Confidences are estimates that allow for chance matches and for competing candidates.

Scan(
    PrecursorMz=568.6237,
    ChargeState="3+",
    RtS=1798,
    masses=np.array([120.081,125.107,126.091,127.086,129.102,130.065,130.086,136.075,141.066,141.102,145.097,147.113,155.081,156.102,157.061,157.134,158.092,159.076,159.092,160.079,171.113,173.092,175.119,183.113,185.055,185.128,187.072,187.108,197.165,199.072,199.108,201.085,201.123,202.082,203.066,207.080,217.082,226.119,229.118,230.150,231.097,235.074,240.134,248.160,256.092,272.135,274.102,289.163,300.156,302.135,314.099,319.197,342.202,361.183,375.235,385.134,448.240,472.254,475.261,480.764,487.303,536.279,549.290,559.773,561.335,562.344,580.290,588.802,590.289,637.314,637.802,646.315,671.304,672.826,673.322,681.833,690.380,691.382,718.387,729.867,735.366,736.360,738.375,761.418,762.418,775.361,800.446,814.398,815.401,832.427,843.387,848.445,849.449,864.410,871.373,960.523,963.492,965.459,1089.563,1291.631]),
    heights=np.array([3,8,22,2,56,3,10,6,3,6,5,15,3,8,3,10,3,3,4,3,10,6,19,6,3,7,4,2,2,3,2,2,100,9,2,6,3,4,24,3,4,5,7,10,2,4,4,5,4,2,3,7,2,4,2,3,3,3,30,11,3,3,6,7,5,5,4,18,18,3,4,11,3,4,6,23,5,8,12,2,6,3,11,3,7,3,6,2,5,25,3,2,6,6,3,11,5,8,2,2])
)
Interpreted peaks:
ion	m/z
y(1)+	175.119
y(2)+	289.163
y(4)+	475.261
y(5)+	590.289
y(6)+	718.387
y(7)+	832.427
y(8)+	960.523
y(8)++	480.764
y(9)+	1089.563
y(10)++	588.802
y(11)+	1291.631
y(11)++	646.315
y(12)++	681.833
y(13)++	738.375
b(2)+	229.118
b(3)+	342.202
y(1)-NH3+	158.092
y(2)-NH3+	272.135
y(7)-NH3+	815.401
y(8)-NH3++	472.254
y(9)-H2O++	536.279
y(10)-NH3++	580.290
y(11)-H2O++	637.314
y(11)-NH3++	637.802
y(12)-H2O++	672.826
y(12)-NH3++	673.322
y(13)-NH3++	729.867
a(2)+	201.123
int(IA-CO)	157.134
int(AD-CO)	159.076
int(DS-H2O)	185.055
int(IA)	185.128
int(AD)	187.072
int(SV)	187.108
int(SE-H2O)	199.072
int(DS)	203.066
int(SE)	217.082
int(ADS-H2O)	256.092
int(ADS)	274.102
int(IAD)	300.156
int(DSV)	302.135
Proposed sequence: DIIADSEKNKDSVNR
Reliability: 99%
Other contenders: n/a
Modified residues: none; Calculated mass: 1702.8486 Da; Matched intensity: 53%; Source protein: Flagellar assembly protein FliH (TDE_1217, Q73ND8); Protein's organism: Treponema denticola; Residues whose order the peaks leave open: D1-I2, S12-V13
Probable co-eluting peptide: ATNSAESVSIR, 2+, precursor 567.79. Ions: b(2)+ 173.092, y(3)+ 375.235, y(5)+ 561.335, y(6)+ 690.380, y(7)+ 761.418, y(8)+ 848.445

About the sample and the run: Source species: Treponema denticola ATCC 35405. Recorded for this sample: strain: ATCC 35405. The digestion used trypsin. Recorded on Q Exactive.